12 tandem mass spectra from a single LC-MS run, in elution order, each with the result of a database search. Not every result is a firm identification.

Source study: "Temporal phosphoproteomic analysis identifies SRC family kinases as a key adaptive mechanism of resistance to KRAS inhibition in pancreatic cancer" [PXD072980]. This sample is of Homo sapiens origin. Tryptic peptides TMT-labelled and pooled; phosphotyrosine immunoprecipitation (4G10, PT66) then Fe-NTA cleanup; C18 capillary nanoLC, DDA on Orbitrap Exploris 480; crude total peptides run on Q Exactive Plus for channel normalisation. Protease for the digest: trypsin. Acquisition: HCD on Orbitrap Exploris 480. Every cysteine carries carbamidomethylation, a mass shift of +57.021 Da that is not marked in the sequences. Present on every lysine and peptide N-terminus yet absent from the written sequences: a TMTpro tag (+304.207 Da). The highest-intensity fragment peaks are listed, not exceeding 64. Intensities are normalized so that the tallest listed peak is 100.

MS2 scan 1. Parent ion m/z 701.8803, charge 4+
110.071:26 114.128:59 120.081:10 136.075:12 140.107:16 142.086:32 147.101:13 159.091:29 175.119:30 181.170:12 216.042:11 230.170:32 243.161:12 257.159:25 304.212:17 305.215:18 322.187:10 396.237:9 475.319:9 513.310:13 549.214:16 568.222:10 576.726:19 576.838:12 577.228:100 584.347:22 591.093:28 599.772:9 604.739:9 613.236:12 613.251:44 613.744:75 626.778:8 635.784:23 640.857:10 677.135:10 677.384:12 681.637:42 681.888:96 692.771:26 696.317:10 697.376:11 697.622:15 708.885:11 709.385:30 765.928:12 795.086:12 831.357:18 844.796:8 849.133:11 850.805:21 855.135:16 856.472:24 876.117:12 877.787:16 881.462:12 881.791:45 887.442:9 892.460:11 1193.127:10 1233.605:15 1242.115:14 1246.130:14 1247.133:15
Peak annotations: 175.12 (y1), 305.22 (cleaved tag), 697.62 (precursor-NH3++++ 13C), 136.08 (imm Y), 677.38 (precursor-H3PO4++++ 13C), 795.09 (b12+++), 697.38 (precursor-NH3++++), 216.04 (imm Y(ph)), 1193.13 (y14++), 640.86 (b6++), 120.08 (imm F), 677.14 (precursor-H3PO4++++), 322.19 (y2)
What it could be:
* NGNEKEVKEY[+79.9663]AQVFR isolated at M+1 | speculative

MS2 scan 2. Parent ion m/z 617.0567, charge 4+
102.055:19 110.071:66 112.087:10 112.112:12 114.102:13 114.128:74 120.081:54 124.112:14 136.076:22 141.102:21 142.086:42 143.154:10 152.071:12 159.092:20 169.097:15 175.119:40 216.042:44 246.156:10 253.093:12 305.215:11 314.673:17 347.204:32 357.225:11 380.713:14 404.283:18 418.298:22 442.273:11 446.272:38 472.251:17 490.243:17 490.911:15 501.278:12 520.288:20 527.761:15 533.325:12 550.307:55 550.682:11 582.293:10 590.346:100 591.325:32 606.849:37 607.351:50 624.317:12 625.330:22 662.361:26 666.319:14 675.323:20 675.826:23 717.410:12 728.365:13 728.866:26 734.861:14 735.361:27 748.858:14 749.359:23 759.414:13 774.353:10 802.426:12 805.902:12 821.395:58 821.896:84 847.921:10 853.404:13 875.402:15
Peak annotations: 821.90 (b11++ 13C), 821.40 (b11++), 550.31 (b7++), 607.35 (b8++ 13C), 216.04 (imm Y(ph)), 175.12 (y1), 606.85 (b8++), 591.33 (y5-CH4SO), 728.87 (b9++ 13C), 662.36 (y6-CH4SO), 418.30 (b1), 136.08 (imm Y), 520.29 (y4-CH4SO), 102.06 (imm E), 728.37 (b9++), 759.41 (y7-CH4SO), 357.23 (y3-CH4SO), 305.22 (cleaved tag), 112.09 (imm R-NH3)
What it could be:
* LPPRSEDIY[+79.9663]ADPAAYVM[+15.9949]R isolated at M+1 | tentative

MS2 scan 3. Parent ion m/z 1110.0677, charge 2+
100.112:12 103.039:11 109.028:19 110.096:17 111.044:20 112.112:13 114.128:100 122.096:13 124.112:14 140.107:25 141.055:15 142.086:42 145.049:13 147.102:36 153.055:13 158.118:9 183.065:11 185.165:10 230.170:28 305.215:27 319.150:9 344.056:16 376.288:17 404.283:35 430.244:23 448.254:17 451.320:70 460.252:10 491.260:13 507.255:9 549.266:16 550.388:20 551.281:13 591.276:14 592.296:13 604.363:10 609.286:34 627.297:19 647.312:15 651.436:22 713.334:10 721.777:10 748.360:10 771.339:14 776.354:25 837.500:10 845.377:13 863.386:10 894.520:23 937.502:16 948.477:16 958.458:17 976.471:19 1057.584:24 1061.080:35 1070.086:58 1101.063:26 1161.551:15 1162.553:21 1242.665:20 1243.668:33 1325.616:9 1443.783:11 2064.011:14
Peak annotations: 451.32 (y1), 404.28 (b1), 1243.67 (y9 13C), 305.22 (cleaved tag), 1101.06 (precursor-NH3++), 776.35 (b3), 1057.58 (y7), 894.52 (y6), 651.44 (y3), 1162.55 (b7 13C), 550.39 (y2), 1242.67 (y9), 976.47 (b5), 958.46 (b5-H2O), 376.29 (a1), 948.48 (a5), 647.31 (b2), 1161.55 (b7), 845.38 (b4-H2O), 863.39 (b4), 837.50 (y5), 748.36 (a3)
What it could be:
* VY[+79.9663]ESIGQYGGETVK isolated at M+1 | firm
Modified residues: phosphorylation on Y2

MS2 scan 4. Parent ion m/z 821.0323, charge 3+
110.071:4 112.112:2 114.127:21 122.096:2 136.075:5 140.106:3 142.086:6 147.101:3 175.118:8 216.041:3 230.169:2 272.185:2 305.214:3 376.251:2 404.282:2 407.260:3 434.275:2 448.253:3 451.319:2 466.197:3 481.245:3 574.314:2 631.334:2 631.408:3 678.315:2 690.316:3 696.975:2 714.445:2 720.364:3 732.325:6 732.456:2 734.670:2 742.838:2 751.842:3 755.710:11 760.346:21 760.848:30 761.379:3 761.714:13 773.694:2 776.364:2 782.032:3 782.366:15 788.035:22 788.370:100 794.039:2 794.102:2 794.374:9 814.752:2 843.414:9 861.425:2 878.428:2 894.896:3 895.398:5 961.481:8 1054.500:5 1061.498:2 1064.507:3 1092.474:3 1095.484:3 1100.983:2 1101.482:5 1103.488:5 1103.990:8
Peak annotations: 788.37 (precursor-H3PO4+++ 13C), 760.85 (y14++ 13C), 788.04 (precursor-H3PO4+++), 760.35 (y14++), 843.41 (b6-H3PO4), 175.12 (y1), 895.40 (y17++ 13C), 136.08 (imm Y), 894.90 (y17++), 216.04 (imm Y(ph)), 305.21 (cleaved tag), 574.31 (b3-H3PO4), 376.25 (b1), 678.32 (y8), 878.43 (y10), 742.84 (b10-H3PO4++), 631.33 (b4-H3PO4)
What it could be:
* AES[+79.9663]GPDLRY[+79.9663]EVTSGGGGTSR isolated at M+1 | good
Modified residues: phosphorylation on S3 and phosphorylation on Y9

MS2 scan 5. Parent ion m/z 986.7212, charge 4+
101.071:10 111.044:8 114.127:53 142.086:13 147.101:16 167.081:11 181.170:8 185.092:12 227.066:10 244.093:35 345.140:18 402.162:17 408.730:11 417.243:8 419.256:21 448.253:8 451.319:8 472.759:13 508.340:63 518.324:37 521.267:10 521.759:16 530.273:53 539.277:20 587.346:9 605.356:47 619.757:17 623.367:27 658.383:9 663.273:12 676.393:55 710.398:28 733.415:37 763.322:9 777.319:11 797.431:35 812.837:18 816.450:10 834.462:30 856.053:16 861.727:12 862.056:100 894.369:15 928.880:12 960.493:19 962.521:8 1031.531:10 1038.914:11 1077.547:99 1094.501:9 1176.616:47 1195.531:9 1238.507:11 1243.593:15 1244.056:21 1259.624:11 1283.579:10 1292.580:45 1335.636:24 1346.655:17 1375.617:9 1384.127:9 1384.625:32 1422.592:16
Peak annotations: 862.06 (y20+++), 1077.55 (b8), 508.34 (y2), 676.39 (b4), 1176.62 (b9), 605.36 (b3), 1292.58 (y20++), 518.32 (b2), 733.42 (b5), 244.09 (internal QD), 797.43 (y5), 1384.63 (y22++), 834.46 (b6), 710.40 (y4), 623.37 (y3), 1335.64 (y22-H3PO4++), 419.26 (b1), 1244.06 (y19++), 960.49 (y6), 345.14 (internal TQD), 402.16 (internal GTQD), 1243.59 (y20-H3PO4++), 185.09 (internal PS), 167.08 (internal PS-H2O), 1259.62 (y9), 101.07 (imm Q), 1031.53 (y7), 816.45 (b6-H2O), 1283.58 (y20-H2O++), 1195.53 (y18++), 587.35 (b3-H2O), 658.38 (b4-H2O), 1375.62 (y22-H2O++), 1094.50 (y16++), 451.32 (y1), 962.52 (b7)
What it could be:
* NVSAGTQDVPSPPSDYVERVDS[+79.9663]PMAYSSN[+0.9840]GK | good
Modified residues: phosphorylation on S22 and deamidation on N29

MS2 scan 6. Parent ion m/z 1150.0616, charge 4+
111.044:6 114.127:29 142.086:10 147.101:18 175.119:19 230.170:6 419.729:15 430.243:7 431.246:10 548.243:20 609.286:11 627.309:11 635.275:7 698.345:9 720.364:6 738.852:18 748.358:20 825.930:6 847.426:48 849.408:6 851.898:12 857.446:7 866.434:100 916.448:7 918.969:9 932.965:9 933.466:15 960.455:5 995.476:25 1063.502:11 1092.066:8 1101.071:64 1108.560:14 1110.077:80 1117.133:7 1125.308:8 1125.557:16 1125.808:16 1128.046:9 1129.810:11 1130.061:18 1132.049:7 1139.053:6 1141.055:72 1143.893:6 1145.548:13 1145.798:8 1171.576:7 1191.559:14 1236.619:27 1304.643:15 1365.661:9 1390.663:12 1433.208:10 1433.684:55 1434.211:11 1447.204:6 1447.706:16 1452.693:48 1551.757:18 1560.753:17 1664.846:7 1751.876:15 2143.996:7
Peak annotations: 175.12 (y1), 738.85 (y12++), 1447.71 (b24++ 13C), 419.73 (y7++), 933.47 (b13++ 13C), 851.90 (y14++), 1390.66 (b23++), 431.25 (b4++), 932.97 (b13++), 1447.20 (b24++)
What it could be:
* RREDALSSEGCLWPSESTVSGNGIPEPQVY[+79.9663]APPRPTDR isolated at M+2 | tentative

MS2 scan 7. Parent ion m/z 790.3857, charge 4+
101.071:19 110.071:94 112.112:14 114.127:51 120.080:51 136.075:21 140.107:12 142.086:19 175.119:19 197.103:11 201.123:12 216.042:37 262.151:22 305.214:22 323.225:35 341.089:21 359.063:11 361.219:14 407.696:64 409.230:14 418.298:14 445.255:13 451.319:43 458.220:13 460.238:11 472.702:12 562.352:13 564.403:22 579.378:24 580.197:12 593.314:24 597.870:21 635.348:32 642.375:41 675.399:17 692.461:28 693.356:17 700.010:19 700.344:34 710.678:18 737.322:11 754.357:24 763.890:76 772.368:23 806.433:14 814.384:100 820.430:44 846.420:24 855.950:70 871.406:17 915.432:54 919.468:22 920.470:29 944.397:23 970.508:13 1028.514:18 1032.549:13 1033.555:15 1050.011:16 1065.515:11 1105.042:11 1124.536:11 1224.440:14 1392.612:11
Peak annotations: 110.07 (imm H), 763.89 (b8++), 855.95 (b10++), 120.08 (imm F), 820.43 (b9++), 642.38 (b7++), 216.04 (imm Y(ph)), 846.42 (y8-H3PO4), 593.31 (y5), 944.40 (y8), 305.21 (cleaved tag), 136.08 (imm Y), 101.07 (imm Q), 175.12 (y1), 409.23 (y3), 472.70 (y8++)
What it could be:
* KSTGSVDY[+79.9663]LALDFQPSS[+79.9663]PSPHR isolated at M+1 | tentative
* KSTGSVDY[+79.9663]LALDFQPS[+79.9663]SPSPHR isolated at M+1 | speculative

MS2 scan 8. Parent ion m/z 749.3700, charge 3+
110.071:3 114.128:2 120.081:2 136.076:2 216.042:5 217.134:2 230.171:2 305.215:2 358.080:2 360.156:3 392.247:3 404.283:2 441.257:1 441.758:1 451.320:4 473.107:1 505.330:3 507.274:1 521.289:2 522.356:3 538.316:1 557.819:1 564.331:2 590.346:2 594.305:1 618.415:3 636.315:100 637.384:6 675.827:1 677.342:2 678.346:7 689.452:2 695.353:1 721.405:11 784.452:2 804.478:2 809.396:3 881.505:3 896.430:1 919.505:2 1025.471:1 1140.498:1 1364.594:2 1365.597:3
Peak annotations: 637.38 (y3), 216.04 (imm Y(ph)), 451.32 (y1), 522.36 (y2), 618.42 (b3), 881.51 (y5), 1365.60 (b9 13C), 505.33 (b2), 784.45 (y4), 120.08 (imm F), 689.45 (b4), 136.08 (imm Y), 305.22 (cleaved tag), 919.51 (b6), 804.48 (b5), 1364.59 (b9), 404.28 (b1), 441.76 (y5++ 13C), 441.26 (y5++)
What it could be:
* VTIADDY[+79.9663]SDPFDAK isolated at M+1 | good
Modified residues: phosphorylation on Y7

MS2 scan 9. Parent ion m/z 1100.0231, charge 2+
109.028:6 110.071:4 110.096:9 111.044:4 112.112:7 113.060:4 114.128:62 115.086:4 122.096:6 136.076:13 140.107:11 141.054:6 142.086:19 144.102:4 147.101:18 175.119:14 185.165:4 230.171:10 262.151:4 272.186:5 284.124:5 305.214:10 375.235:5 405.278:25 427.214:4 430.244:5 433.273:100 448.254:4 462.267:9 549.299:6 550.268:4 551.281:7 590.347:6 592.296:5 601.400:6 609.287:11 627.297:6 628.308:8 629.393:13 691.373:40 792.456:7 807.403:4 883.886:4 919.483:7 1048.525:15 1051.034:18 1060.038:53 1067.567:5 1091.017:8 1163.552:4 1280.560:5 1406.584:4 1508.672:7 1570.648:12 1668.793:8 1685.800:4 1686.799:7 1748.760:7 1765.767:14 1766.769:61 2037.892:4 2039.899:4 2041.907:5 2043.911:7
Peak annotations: 433.27 (b1), 1766.77 (y15 13C), 691.37 (y7), 405.28 (a1), 1048.53 (y10), 1765.77 (y15), 175.12 (y1), 629.39 (b3), 136.08 (imm Y), 305.21 (cleaved tag), 462.27 (y4), 919.48 (y9), 792.46 (b4), 549.30 (y5), 601.40 (a3), 375.24 (y3), 1163.55 (y11), 1406.58 (y12)
What it could be:
* QPVYY[+79.9663]DELDAASSSLR isolated at M+1 | firm
Modified residues: phosphorylation on Y5

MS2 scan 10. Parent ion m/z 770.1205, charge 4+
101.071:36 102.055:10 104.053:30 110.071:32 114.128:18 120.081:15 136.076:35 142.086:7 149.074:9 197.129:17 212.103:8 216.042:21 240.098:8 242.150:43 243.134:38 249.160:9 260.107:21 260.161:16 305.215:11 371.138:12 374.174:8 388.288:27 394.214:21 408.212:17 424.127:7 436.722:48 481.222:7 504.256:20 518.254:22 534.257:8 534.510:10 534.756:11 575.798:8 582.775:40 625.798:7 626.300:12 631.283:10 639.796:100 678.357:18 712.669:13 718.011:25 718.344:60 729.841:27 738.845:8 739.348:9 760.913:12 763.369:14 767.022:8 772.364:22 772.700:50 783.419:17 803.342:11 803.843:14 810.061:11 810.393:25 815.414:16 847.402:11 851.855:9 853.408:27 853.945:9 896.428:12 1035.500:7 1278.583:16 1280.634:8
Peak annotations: 639.80 (b8++), 718.34 (b12+++ 13C), 772.70 (b13+++ 13C), 436.72 (b5++), 242.15 (y2-H2O), 582.78 (b7++), 243.13 (y2-NH3), 101.07 (imm Q), 136.08 (imm Y), 110.07 (imm H), 104.05 (imm M), 729.84 (b10-H2O++), 810.39 (b14+++ 13C), 718.01 (b12+++), 772.36 (b13+++), 518.25 (b6++), 216.04 (imm Y(ph)), 260.11 (internal QM), 678.36 (b3), 408.21 (b4++), 260.16 (y2), 1278.58 (b8), 815.41 (b4), 305.22 (cleaved tag), 810.06 (b14+++), 102.06 (imm E), 739.35 (b10++ 13C), 851.86 (b11-NH3++), 374.17 (y3-NH3), 534.26 (internal YLEQ), 212.10 (internal NP), 738.85 (b10++), 1035.50 (b6)
What it could be:
* MQNHGYENPTY[+79.9663]KYLEQMQI isolated at M+2 | tentative
* MQNHGYENPTYKY[+79.9663]LEQMQI isolated at M+2 | speculative

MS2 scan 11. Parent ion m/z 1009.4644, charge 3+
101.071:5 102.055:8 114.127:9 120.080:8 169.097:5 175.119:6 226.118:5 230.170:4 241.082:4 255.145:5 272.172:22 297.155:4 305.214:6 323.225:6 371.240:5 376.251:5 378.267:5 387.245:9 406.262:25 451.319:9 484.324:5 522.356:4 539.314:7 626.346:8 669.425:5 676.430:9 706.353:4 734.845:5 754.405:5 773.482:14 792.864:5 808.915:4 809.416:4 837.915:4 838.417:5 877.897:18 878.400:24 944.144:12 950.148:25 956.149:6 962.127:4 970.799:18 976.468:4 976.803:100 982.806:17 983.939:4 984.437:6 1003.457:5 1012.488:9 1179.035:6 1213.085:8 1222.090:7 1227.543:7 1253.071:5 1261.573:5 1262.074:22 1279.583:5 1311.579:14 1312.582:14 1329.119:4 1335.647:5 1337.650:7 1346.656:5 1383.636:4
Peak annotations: 976.80 (precursor-H3PO4+++ 13C), 406.26 (b1), 878.40 (y14++ 13C), 272.17 (y2), 1262.07 (y21-H3PO4++ 13C), 877.90 (y14++), 1312.58 (y10 13C), 1311.58 (y10), 120.08 (imm F), 102.06 (imm E), 175.12 (y1), 984.44 (y16++ 13C), 305.21 (cleaved tag), 378.27 (a1), 484.32 (y4), 1261.57 (y21-H3PO4++), 255.15 (y2-NH3), 371.24 (y3), 1003.46 (precursor-NH3+++), 976.47 (precursor-H3PO4+++), 809.42 (b12-H3PO4++ 13C), 983.94 (y16++), 808.92 (b12-H3PO4++)
What it could be:
* TPS[+79.9663]FELPDASERPPTY[+79.9663]CELVPR isolated at M+1 | good
Modified residues: phosphorylation on S3 and phosphorylation on Y16

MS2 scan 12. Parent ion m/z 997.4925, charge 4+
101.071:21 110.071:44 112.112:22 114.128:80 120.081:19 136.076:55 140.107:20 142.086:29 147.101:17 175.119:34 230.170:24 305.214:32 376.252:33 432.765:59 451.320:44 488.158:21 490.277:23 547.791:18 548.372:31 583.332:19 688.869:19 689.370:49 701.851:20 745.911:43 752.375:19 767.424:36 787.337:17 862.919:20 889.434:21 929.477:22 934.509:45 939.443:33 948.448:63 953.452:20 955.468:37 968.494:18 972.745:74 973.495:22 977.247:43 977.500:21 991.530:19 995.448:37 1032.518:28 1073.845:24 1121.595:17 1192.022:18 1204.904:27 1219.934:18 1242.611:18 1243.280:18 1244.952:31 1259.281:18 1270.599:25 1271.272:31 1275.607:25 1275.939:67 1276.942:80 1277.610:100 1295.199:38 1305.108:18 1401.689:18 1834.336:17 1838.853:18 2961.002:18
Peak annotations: 972.75 (precursor-H3PO4++++), 432.77 (y4++), 136.08 (imm Y), 689.37 (b9++), 934.51 (b13++), 745.91 (b10++), 995.45 (y13++), 767.42 (b4), 175.12 (y1), 376.25 (b1), 305.21 (cleaved tag), 1271.27 (b26+++), 1073.85 (y23+++), 490.28 (y5++), 488.16 (internal PFY[+79.9663]), 101.07 (imm Q), 583.33 (b7++), 120.08 (imm F), 1305.11 (y18++), 1401.69 (y9), 1192.02 (y16++), 1242.61 (b17++), 547.79 (y6++)
What it could be:
* AIYDIERPDLITYEPFY[+79.9663]TSGYDDKQER isolated at M+1 | good
Modified residues: phosphorylation on Y17